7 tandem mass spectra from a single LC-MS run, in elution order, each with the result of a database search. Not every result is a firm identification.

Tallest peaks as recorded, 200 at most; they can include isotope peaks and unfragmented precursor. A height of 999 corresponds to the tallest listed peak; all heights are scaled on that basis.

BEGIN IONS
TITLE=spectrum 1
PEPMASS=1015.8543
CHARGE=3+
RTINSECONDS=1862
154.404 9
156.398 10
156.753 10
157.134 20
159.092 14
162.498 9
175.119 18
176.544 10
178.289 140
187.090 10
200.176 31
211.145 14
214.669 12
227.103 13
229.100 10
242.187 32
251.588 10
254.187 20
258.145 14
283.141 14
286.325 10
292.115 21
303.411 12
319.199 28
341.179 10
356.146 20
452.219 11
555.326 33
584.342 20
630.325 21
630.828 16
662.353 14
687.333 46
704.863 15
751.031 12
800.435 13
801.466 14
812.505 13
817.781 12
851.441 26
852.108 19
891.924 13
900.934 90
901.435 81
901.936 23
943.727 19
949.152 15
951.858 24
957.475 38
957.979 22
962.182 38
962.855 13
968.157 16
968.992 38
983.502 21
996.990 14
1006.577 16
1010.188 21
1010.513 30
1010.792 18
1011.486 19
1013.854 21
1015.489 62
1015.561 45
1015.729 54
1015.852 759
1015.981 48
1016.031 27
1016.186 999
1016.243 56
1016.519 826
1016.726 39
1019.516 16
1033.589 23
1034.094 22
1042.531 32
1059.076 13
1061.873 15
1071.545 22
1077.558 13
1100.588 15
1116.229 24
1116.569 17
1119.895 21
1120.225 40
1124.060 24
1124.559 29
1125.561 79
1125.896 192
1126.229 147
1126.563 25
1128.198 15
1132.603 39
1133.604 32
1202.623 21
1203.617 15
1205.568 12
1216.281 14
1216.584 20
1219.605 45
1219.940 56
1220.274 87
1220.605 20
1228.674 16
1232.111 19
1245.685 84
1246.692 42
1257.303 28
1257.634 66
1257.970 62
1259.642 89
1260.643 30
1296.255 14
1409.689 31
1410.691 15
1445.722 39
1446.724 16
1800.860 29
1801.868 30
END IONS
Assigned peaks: nothing assigned
Best match: no confident match

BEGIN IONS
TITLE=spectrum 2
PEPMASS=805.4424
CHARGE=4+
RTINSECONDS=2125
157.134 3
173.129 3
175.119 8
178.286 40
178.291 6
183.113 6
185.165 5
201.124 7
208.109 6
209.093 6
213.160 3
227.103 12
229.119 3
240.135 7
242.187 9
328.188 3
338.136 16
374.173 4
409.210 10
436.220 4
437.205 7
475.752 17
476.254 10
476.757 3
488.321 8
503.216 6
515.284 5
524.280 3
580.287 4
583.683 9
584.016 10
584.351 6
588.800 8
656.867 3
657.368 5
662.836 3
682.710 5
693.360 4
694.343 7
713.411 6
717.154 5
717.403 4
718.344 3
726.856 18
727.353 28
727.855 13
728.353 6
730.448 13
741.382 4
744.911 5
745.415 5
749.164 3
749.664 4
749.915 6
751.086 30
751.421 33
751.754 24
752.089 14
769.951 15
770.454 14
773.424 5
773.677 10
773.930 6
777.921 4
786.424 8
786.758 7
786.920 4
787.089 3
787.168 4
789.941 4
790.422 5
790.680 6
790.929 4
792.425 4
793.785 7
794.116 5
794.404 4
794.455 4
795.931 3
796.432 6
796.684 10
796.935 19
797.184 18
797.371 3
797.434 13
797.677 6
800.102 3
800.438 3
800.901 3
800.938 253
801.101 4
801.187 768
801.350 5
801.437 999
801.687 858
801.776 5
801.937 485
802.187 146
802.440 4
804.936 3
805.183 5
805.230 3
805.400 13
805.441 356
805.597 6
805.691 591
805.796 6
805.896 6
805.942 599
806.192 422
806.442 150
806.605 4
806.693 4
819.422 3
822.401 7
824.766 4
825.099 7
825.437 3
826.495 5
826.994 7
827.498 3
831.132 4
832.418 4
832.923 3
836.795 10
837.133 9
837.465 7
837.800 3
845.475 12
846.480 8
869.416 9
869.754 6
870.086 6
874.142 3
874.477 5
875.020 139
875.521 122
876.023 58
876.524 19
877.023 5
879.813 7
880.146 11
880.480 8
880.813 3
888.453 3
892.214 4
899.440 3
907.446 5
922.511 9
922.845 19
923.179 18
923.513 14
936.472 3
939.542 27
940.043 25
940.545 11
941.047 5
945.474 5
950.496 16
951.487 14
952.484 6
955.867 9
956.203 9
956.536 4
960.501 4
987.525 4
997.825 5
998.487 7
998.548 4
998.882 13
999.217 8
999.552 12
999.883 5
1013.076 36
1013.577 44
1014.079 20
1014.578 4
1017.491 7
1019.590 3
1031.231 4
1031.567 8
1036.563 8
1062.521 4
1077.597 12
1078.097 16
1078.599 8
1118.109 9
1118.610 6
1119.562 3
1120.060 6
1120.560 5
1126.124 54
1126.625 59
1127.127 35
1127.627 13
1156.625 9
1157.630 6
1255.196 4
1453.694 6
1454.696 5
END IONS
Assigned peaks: nothing assigned
Best match: no reliable match

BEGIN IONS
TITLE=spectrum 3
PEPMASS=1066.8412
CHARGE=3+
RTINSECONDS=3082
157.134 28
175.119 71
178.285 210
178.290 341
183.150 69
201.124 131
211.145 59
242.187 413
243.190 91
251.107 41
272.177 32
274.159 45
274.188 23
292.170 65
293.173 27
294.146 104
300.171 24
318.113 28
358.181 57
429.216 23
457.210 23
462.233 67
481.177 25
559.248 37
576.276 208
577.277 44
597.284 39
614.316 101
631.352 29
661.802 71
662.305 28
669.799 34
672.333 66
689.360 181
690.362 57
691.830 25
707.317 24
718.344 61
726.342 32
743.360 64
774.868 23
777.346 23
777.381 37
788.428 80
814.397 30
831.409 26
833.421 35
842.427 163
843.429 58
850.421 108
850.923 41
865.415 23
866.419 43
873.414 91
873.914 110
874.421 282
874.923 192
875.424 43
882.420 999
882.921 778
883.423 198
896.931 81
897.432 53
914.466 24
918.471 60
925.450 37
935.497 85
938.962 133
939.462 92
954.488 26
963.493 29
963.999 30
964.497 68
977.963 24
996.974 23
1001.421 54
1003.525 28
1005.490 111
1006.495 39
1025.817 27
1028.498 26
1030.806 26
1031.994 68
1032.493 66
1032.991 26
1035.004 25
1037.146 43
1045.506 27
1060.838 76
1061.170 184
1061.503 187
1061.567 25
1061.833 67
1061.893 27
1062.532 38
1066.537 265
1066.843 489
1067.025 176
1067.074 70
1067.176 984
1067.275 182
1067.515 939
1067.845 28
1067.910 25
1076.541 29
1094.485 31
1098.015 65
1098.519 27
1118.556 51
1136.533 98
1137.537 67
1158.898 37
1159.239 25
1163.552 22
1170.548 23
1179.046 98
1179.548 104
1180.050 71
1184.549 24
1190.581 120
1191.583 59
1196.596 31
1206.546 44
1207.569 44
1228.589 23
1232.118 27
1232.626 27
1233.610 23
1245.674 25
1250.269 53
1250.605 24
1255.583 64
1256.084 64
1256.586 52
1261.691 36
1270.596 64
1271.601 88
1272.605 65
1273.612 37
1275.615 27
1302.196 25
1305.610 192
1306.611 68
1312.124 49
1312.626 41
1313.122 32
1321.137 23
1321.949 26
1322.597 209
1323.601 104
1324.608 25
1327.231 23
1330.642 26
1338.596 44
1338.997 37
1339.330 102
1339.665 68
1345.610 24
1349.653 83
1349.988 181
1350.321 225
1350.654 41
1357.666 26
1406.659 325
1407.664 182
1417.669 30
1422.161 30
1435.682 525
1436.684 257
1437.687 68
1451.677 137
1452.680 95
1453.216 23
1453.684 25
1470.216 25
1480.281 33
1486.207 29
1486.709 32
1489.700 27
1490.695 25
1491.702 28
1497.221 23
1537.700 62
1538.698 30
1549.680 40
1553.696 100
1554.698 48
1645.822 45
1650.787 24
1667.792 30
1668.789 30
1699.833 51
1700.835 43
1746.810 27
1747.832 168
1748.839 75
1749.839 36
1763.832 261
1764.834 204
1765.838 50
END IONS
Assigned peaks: 175.12 y1, 462.23 y4, 576.28 y5, 689.36 y6, 788.43 y7, 935.50 y8, 1190.58 y11, 1305.61 y12, 1406.66 y13, 1553.70 y14, 777.35 y14++, 1763.83 y16, 882.42 y16++, 938.96 y17++, 1031.99 y19++, 1179.05 y21++, 1228.59 y22++, 1028.50 y27+++, 614.32 b5, 743.36 b6, 842.43 b7, 1005.49 b8, 1136.53 b9, 597.28 b10++, 1322.60 b11, 661.80 b11++, 1435.68 b12, 718.34 b12++, 1645.82 b14, 896.93 b15++, 1255.58 b22++, 1312.12 b23++, 559.25 y5-NH3, 672.33 y6-NH3, 918.47 y8-NH3, 1076.54 y10-NH3, 1489.70 y14-CH4SO, 1699.83 y16-CH4SO, 1746.81 y16-NH3, 850.42 y16-CH4SO++, 873.41 y16-H2O++, 873.91 y16-NH3++, 1417.67 b12-H2O, 201.12 a2, 1045.51 parent-CH4SO+++, 1060.84 parent-H2O+++, 1061.17 parent-NH3+++, 1066.84 parent+++, 183.15 internal-IP-CO, 211.15 internal-IP, 242.19 internal-IK, 318.11 internal-MGE, 358.18 internal-PLM(ox), 481.18 internal-YMGE, 243.19 internal-IK isotope, 577.28 y5 isotope, 662.31 b11++ isotope, 690.36 y6 isotope, 843.43 b7 isotope, 850.92 y16-CH4SO++ isotope, 882.92 y16++ isotope, 883.42 y16++ 2nd isotope, 897.43 b15++ isotope, 939.46 y17++ isotope, 1006.50 b8 isotope, 1032.49 y19++ isotope, 1032.99 y19++ 2nd isotope, 1061.50 parent-NH3+++ isotope, 1061.83 parent-NH3+++ 2nd isotope, 1067.18 parent+++ isotope, 1067.52 parent+++ 2nd isotope, 1067.85 parent+++ 3rd isotope, 1137.54 b9 isotope, 1179.55 y21++ isotope, 1180.05 y21++ 2nd isotope, 1191.58 y11 isotope, 1256.08 b22++ isotope, 1256.59 b22++ 2nd isotope, 1306.61 y12 isotope, 1312.63 b23++ isotope, 1313.12 b23++ 2nd isotope, 1323.60 b11 isotope, 1324.61 b11 2nd isotope, 1407.66 y13 isotope, 1436.68 b12 isotope, 1437.69 b12 2nd isotope, 1490.70 y14-CH4SO isotope, 1491.70 y14-CH4SO 2nd isotope, 1554.70 y14 isotope, 1700.84 y16-CH4SO isotope, 1764.83 y16 isotope, 1765.84 y16 2nd isotope
Best match: DIKEQEVYMGEIPLM(ox)TDN(-nh3)GTFVINGTER (60%)

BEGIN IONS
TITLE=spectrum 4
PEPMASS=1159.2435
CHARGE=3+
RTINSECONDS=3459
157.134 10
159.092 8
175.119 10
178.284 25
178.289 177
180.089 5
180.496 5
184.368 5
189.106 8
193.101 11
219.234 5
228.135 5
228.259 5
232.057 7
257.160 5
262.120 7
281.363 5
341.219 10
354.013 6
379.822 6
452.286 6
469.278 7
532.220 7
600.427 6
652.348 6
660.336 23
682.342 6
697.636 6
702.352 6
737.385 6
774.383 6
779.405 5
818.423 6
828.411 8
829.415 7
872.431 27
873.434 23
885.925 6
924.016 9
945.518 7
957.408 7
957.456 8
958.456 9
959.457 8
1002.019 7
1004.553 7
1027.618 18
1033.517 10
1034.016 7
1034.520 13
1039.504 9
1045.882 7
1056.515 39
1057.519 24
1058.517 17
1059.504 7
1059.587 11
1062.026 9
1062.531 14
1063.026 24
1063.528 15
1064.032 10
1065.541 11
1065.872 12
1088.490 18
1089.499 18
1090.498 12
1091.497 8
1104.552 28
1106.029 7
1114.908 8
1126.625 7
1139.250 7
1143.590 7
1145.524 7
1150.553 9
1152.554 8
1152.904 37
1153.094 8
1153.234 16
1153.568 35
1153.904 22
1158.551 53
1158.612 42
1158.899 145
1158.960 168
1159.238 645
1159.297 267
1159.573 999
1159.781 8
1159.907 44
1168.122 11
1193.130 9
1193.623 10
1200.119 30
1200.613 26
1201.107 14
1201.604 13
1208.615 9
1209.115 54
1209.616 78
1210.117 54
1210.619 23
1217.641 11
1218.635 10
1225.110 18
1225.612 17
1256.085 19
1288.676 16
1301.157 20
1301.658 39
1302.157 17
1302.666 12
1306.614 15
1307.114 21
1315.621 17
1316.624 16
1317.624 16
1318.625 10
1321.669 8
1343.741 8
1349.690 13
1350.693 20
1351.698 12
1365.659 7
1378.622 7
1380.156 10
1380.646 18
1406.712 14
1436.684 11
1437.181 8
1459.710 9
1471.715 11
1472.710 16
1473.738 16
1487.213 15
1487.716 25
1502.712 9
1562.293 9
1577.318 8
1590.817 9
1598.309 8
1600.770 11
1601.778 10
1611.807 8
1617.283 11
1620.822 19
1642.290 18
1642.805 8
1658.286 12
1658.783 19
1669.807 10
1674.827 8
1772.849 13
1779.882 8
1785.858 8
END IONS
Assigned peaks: 189.11 y3++, 660.34 y5, 1033.52 y8, 1104.55 y9, 1217.64 y10, 1288.68 y11, 1473.74 y13, 737.39 y13++, 1620.82 y14, 1106.03 y19++, 1256.09 y22++, 1306.61 y23++, 1380.16 y24++, 1436.68 y25++, 1487.21 y26++, 1617.28 y28++, 1669.81 b15, 1004.55 b9-H2O, 1349.69 b12-NH3, 1159.24 parent+++, 159.09 W immonium, 1034.52 y8 isotope, 1159.57 parent+++ isotope, 1159.91 parent+++ 2nd isotope, 1218.64 y10 isotope, 1307.11 y23++ isotope, 1350.69 b12-NH3 isotope, 1351.70 b12-NH3 2nd isotope, 1380.65 y24++ isotope, 1437.18 y25++ isotope, 1487.72 y26++ isotope
Best match: KNFITLFTGNETSDTWFNAAIAMNKPWSE(me)K (80%)

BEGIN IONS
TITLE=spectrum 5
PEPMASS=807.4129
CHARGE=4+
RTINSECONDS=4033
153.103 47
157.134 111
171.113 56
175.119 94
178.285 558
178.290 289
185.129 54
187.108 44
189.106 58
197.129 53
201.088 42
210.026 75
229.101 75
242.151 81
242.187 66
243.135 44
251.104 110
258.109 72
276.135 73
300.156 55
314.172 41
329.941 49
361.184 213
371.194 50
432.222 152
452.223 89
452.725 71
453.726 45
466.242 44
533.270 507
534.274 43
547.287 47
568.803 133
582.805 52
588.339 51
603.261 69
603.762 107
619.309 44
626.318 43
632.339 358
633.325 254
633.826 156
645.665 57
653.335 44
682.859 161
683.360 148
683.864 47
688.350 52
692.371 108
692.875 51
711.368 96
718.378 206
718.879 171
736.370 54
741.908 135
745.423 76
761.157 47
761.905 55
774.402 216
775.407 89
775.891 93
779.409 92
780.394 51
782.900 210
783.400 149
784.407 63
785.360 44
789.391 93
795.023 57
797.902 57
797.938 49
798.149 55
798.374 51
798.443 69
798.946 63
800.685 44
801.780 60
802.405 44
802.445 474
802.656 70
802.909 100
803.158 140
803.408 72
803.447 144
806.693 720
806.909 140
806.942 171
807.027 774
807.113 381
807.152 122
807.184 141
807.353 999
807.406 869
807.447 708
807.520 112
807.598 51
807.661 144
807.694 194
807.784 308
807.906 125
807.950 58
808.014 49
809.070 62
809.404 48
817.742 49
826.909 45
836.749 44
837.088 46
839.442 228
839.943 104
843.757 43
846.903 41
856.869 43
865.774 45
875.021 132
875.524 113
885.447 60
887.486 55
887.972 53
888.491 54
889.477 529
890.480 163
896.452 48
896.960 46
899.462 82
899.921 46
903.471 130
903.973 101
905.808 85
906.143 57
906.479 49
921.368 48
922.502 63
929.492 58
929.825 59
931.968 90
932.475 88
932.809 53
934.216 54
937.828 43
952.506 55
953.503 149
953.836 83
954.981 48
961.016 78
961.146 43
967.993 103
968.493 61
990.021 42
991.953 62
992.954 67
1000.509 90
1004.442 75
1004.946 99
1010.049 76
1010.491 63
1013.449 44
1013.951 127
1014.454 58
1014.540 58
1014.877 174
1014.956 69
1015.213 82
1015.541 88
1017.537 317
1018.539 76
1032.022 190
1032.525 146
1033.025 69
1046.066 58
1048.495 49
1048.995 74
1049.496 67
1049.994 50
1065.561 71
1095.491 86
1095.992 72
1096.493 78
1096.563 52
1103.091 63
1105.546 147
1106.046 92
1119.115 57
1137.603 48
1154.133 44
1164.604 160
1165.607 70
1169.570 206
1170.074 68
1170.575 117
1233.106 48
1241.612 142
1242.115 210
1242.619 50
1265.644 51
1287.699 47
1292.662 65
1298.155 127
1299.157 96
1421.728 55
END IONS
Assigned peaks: 175.12 y1, 361.18 y3, 432.22 y4, 533.27 y5, 632.34 y6, 745.42 y7, 802.45 y8, 889.48 y9, 1017.54 y10, 1164.60 y11, 582.81 y11++, 1292.66 y12, 896.45 y16++, 931.97 y17++, 922.50 b8, 1065.56 b9, 568.80 b10++, 1265.64 b11, 633.33 b11++, 682.86 b12++, 718.38 b13++, 782.90 b14++, 839.44 b15++, 903.47 b16++, 967.99 b17++, 645.67 b17+++, 1032.02 b18++, 688.35 b18+++, 1105.55 b19++, 809.07 b21+++, 1241.61 b22++, 1298.16 b23++, 865.77 b23+++, 1000.51 y10-NH3, 1233.11 b22-NH3++, 802.91 parent-H2O++++, 803.16 parent-NH3++++, 171.11 internal-VA, 201.09 internal-AE, 242.15 internal-IQ, 243.14 internal-EI, 258.11 internal-QE, 276.14 internal-QF, 300.16 internal-AEV, 314.17 internal-AEI, 371.19 internal-EIQ, 534.27 y5 isotope, 633.83 b11++ isotope, 683.36 b12++ isotope, 683.86 b12++ 2nd isotope, 718.88 b13++ isotope, 783.40 b14++ isotope, 803.41 parent-NH3++++ isotope, 809.40 b21+++ isotope, 839.94 b15++ isotope, 890.48 y9 isotope, 896.96 y16++ isotope, 903.97 b16++ isotope, 932.48 y17++ isotope, 968.49 b17++ isotope, 1018.54 y10 isotope, 1032.53 b18++ isotope, 1033.03 b18++ 2nd isotope, 1106.05 b19++ isotope, 1165.61 y11 isotope, 1242.12 b22++ isotope, 1242.62 b22++ 2nd isotope
Best match: KHEIISE(me)AE(me)AEVAEIQEQFQSGLVTAGER (40%); KHE(me)IISEAE(me)AEVAEIQEQFQSGLVTAGER (40%); K(me)HEIISEAE(me)AEVAEIQEQFQSGLVTAGER (5%)
The doubt is over which residue is modified.

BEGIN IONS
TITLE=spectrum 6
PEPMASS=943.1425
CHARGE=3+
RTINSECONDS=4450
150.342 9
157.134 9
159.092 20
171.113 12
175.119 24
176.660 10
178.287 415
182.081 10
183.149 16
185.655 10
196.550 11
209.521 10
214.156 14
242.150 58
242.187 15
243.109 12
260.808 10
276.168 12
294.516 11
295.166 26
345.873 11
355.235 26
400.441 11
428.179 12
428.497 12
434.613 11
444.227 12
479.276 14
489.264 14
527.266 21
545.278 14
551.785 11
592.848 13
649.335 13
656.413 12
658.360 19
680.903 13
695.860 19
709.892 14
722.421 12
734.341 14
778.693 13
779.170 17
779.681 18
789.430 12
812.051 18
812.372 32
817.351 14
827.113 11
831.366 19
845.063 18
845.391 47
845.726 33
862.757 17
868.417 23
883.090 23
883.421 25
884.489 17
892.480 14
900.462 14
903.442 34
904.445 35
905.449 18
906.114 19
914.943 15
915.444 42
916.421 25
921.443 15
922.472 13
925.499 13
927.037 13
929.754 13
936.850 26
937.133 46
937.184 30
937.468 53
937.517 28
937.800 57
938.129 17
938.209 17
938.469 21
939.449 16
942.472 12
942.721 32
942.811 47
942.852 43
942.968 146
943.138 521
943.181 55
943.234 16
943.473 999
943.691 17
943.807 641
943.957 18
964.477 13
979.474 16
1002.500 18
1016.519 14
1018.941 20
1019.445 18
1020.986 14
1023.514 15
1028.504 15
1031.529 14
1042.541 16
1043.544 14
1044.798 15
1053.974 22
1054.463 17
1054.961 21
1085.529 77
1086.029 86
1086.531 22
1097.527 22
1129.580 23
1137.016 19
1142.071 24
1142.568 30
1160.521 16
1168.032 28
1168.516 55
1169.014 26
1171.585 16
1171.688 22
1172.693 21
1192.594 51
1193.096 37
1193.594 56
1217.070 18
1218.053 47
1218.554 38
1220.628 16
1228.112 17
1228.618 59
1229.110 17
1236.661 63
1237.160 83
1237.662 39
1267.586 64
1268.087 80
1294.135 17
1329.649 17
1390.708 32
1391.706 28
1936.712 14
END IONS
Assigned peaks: nothing assigned
Best match: unidentified

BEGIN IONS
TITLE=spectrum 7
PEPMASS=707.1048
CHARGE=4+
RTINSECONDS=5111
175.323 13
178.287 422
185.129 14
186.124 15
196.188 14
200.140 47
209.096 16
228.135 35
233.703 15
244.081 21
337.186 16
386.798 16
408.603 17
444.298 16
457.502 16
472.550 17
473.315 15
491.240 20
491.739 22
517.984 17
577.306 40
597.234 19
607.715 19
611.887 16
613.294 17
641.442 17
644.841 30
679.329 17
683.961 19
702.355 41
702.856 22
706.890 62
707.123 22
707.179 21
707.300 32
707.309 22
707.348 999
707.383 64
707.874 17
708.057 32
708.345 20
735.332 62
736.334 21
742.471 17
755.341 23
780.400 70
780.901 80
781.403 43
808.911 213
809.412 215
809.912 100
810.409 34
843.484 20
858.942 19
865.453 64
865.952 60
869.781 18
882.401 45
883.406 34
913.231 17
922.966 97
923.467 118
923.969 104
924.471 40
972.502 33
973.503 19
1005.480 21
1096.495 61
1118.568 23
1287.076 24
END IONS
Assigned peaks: 337.19 y2, 755.34 y6, 1005.48 y8, 1118.57 y9, 644.84 y11++, 702.36 y12++, 780.40 y14++, 808.91 y15++, 865.45 y16++, 577.31 y16+++, 922.97 y17++, 972.50 y18++, 228.14 b2, 735.33 b7, 882.40 b8, 1096.50 b10, 200.14 a2, 702.86 y12++ isotope, 736.33 b7 isotope, 780.90 y14++ isotope, 781.40 y14++ 2nd isotope, 809.41 y15++ isotope, 809.91 y15++ 2nd isotope, 810.41 y15++ 3rd isotope, 865.95 y16++ isotope, 883.41 b8 isotope, 923.47 y17++ isotope, 923.97 y17++ 2nd isotope, 924.47 y17++ 3rd isotope
Best match: NLTDYGAFVDLGGVDGLLHITDMAW(kyn)K (90%)

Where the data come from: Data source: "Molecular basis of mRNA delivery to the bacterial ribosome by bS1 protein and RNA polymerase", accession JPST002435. The biological source of the sample is Escherichia coli. Experimental condition: fraction: peptide SEC fraction 6. The enzyme used for digestion was trypsin. Peptides were fragmented with HCD and the spectra were recorded on Orbitrap Fusion Lumos.